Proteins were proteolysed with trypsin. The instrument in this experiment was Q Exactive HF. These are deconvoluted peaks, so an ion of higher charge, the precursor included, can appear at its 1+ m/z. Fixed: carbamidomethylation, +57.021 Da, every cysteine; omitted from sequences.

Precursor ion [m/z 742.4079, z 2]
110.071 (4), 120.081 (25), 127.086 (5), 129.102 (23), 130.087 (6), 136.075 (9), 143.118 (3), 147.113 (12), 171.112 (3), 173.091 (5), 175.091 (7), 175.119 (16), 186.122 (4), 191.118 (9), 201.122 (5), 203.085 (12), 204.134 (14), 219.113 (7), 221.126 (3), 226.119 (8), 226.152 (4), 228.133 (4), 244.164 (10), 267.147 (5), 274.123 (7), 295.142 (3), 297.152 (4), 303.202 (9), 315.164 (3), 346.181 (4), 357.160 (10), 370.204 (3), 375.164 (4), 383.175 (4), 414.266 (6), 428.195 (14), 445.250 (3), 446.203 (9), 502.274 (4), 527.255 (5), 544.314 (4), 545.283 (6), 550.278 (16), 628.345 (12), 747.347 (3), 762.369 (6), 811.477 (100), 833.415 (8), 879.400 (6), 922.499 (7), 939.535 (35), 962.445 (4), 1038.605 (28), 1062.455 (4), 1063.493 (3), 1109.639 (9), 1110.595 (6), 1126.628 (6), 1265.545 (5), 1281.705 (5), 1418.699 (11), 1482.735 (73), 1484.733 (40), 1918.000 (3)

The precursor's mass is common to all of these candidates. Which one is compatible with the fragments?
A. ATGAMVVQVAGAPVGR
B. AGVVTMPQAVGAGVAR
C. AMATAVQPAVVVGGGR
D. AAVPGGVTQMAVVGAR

Choose C, AMATAVQPAVVVGGGR. Per candidate, the matched b and y ions number 2 for A, 2 for B, 14 for C and 1 for D.

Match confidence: very strong, 99%
Interpreted peaks: 811.477 y_9, 939.535 y_10, 1038.605 y_11, 175.119 y_1, 428.195 b_5-H2O, 203.085 b_2, 357.160 b_4-H2O, 446.203 b_5, 1109.639 y_12, 226.119 int QP, 922.499 b_10-H2O, 175.091 a_2, 274.123 b_3, 545.283 b_6, 173.091 int AT, 527.255 b_6-H2O, 1281.705 y_14, 375.164 b_4, 228.133 int VQ, 297.152 int QPA, 346.181 y_4, 544.314 y_6, 445.250 y_5, 171.112 int AV, 143.118 int AV-CO